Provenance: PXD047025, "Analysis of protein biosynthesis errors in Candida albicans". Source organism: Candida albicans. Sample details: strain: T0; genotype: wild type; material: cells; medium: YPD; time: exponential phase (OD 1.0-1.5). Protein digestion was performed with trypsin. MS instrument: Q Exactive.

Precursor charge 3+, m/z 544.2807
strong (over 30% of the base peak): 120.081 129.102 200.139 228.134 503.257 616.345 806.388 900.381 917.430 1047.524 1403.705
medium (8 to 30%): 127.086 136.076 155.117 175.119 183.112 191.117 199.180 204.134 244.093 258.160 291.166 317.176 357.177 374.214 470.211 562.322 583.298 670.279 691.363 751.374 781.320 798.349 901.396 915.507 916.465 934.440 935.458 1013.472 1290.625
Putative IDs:
#1 NILNELQDETEKGK: 99%
PTMs: none
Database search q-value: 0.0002
Source protein: Ribonuclease H (CAALFM_C602880WA, A0A1D8PQ03)
Position in protein: 117-130
Precursor neutral mass: 1629.820 Da
Peaks accounted for: 200.14 a2, 129.10 y1-H2O, 1047.52 y9, 806.39 y7, 917.43 y8-NH3, 228.13 b2, 1403.71 y12, 934.44 y8, 1290.63 y11, 357.18 int LNE, 691.36 y6, 204.13 y2, 562.32 y5